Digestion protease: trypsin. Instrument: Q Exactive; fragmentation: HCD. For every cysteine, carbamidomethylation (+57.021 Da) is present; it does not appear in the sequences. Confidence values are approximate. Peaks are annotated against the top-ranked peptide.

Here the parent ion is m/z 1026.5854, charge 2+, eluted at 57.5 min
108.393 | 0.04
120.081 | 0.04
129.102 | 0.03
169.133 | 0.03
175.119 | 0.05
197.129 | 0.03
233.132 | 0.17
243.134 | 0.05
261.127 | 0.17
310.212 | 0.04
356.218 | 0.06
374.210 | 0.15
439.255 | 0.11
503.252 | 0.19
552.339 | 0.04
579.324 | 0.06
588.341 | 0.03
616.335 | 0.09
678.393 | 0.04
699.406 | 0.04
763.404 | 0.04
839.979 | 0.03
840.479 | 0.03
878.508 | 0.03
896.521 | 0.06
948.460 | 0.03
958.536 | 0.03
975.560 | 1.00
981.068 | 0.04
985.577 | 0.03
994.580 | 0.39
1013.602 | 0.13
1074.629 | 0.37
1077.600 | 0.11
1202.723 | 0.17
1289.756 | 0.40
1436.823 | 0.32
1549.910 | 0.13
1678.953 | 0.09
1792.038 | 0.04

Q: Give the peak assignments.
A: y9 = 975.560 | y12 = 1289.756 | parent-CH4SO^2+ = 994.580 | y10 = 1074.629 | y13 = 1436.823 | b4 = 503.252 | y11 = 1202.723 | b2 = 261.127 | a2 = 233.132 | b3 = 374.210 | b9-CH4SO = 1013.602 | y14 = 1549.910 | b4-CH4SO = 439.255 | b9 = 1077.600 | b5 = 616.335 | y15 = 1678.953 | y16^2+ = 896.521 | internal ILE = 356.218 | y5 = 579.324 | internal LE = 243.134 | y1 = 175.119 | b5-CH4SO = 552.339 | b6 = 763.404 | b6-CH4SO = 699.406 | y6 = 678.393 | Imm-F = 120.081 | y16 = 1792.038 | b3-CH4SO = 310.212 | y15^2+ M+1 = 840.479 | y15^2+ = 839.979 | b2-CH4SO = 197.129 | y9-NH3 = 958.536 | y8 = 878.508 | a5 = 588.341

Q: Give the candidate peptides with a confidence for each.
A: M[Oxidation]ILELFSKVPSLVGSFIR
How sure: 99%

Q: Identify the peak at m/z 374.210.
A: The ion at m/z 374.210 is b3, corresponding to the first 3 residues (MIL), charge 1+.

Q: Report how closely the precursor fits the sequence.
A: Computed m/z 1026.5817, giving +3.6 ppm error.

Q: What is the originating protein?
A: Glutathione S-transferase omega-1 (GSTO1, P78417), residues 115 to 132.